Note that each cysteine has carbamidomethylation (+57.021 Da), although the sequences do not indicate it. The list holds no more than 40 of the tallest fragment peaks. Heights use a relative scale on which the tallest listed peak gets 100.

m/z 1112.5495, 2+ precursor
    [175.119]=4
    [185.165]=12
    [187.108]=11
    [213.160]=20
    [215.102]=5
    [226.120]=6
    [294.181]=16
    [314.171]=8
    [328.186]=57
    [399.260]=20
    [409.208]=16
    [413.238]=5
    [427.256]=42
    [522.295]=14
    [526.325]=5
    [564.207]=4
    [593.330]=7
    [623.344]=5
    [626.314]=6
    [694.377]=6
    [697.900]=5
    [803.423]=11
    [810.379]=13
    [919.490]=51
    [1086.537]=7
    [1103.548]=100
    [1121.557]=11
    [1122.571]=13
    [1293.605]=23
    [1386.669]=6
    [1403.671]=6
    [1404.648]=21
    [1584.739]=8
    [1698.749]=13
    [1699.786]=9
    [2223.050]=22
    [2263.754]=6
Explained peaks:
- 185.165: a2
- 187.108: int DV-CO
- 213.160: b2
- 215.102: int DV
- 226.120: int PQ
- 294.181: y2
- 314.171: int DVV
- 328.186: b3
- 399.260: a4
- 409.208: y3
- 427.256: b4
- 522.295: y4
- 526.325: b5
- 593.330: y5
- 623.344: b6-NH3
- 626.314: int PQTAID
- 694.377: y6
- 803.423: b7
- 919.490: y8
- 1103.548: b10
- 1121.557: y9
- 1293.605: y11
- 1403.671: y12-H2O
- 1404.648: y12-NH3
- 1584.739: y13
- 1698.749: y14
Candidates, best first:
1) VLDVVNYQGDW[Oxidation]PQTAIDFK: 0.75

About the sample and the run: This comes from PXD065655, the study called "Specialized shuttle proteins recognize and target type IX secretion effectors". The sample analysed here came from Flavobacterium johnsoniae. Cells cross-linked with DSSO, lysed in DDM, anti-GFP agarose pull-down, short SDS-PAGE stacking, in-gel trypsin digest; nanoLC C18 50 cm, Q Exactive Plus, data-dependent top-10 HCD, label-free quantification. Conditions of this sample: strain: CJ1827 (streptomycin-resistant derivative of ATCC 17061); material: cell lysate; medium: Casitone Yeast Extract (CYE); extract: anti-GFP co-immunoprecipitation after DSSO cross-linking. Digestion of the proteins employed trypsin. Acquired on Q Exactive Plus. Charge deconvolution was applied to those fragments whose charge was readable.